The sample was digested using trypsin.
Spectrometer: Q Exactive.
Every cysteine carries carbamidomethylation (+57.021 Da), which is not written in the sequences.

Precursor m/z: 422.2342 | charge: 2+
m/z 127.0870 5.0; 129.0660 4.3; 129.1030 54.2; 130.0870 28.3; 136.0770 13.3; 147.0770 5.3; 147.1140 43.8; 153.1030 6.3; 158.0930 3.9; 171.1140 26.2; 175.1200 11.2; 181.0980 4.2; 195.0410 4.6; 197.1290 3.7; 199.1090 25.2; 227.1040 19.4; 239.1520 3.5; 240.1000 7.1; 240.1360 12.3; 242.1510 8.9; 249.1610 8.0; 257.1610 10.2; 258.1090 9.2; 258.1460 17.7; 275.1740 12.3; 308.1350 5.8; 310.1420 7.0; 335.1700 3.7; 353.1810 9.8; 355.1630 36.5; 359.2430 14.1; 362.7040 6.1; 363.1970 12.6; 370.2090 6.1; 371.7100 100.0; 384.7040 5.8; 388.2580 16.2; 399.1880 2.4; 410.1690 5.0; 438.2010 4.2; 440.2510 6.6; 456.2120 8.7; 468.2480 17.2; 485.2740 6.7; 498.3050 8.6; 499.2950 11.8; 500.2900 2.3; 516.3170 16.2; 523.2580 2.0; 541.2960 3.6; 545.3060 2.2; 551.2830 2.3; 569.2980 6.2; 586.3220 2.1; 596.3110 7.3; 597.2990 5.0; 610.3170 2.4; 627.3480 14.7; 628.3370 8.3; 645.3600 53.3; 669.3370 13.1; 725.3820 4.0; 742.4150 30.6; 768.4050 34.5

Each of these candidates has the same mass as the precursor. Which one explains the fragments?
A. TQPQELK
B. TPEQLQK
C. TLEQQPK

B: TPEQLQK. For the b and y ions, the match counts are 3 for A, 10 for B and 4 for C.

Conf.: 99%
Peak annotations: 129.1030 is y1-H2O, 130.0870 is y1-NH3, 147.1140 is y1, 171.1140 is a2, 181.0980 is b2-H2O, 199.1090 is b2, 227.1040 is internal PE, 240.1000 is internal EQ-H2O, 242.1510 is internal QL, 257.1610 is y2-H2O, 258.1090 is internal EQ, 258.1460 is y2-NH3, 275.1740 is y2, 310.1420 is b3-H2O, 355.1630 is internal PEQ, 362.7040 is y6-H2O 2+, 363.1970 is y6-NH3 2+, 370.2090 is internal QLQ, 371.7100 is y6 2+, 388.2580 is y3, 438.2010 is b4-H2O, 456.2120 is b4, 468.2480 is internal PEQL, 498.3050 is y4-H2O, 499.2950 is y4-NH3, 516.3170 is y4, 551.2830 is b5-H2O, 569.2980 is b5, 596.3110 is internal PEQLQ, 627.3480 is y5-H2O, 628.3370 is y5-NH3, 645.3600 is y5, 725.3820 is y6-NH3, 742.4150 is y6